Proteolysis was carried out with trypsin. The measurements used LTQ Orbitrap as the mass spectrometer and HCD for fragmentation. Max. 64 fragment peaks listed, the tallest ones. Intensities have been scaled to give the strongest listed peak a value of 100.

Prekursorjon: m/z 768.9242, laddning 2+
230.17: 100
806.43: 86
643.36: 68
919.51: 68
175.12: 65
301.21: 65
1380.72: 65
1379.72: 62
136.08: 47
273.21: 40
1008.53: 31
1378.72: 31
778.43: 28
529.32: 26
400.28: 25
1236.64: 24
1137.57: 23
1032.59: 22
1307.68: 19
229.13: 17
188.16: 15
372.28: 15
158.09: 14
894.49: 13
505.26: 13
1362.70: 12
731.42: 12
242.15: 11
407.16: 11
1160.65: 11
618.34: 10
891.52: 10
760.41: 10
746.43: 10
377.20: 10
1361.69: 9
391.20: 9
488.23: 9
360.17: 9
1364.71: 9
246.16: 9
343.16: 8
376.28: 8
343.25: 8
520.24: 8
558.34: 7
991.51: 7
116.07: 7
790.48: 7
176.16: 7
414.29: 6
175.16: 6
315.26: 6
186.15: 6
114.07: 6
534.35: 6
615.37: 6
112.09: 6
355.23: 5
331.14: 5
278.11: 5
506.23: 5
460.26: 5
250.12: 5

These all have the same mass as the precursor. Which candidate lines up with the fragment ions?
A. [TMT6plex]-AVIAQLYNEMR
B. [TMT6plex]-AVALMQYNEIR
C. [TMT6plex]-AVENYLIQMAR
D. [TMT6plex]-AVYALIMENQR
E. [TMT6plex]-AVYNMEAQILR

The peptide is [TMT6plex]-AVENYLIQMAR (C).

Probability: 99%
Fragment matches: [(112.09, "imm. R-NH3"), (136.08, "imm. Y"), (158.09, "y1-NH3"), (175.12, "y1"), (229.13, "y2-NH3"), (230.17, "whole tag"), (242.15, "internal-IQ"), (246.16, "y2"), (250.12, "internal-NY-CO"), (273.21, "a1"), (278.11, "internal-NY"), (301.21, "b1"), (331.14, "internal-QMA"), (343.16, "internal-VEN"), (355.23, "internal-LIQ"), (360.17, "y3-NH3"), (372.28, "a2"), (377.20, "y3"), (391.20, "internal-NYL"), (400.28, "b2"), (407.16, "internal-ENY"), (488.23, "y4-NH3"), (505.26, "y4"), (506.23, "internal-VENY"), (520.24, "internal-ENYL"), (529.32, "b3"), (615.37, "a4"), (618.34, "y5"), (643.36, "b4"), (731.42, "y6"), (760.41, "p-NH3^2"), (778.43, "a5"), (806.43, "b5"), (891.52, "a6"), (894.49, "y7"), (919.51, "b6"), (991.51, "y8-NH3"), (1008.53, "y8"), (1032.59, "b7"), (1137.57, "y9"), (1160.65, "b8"), (1236.64, "y10")]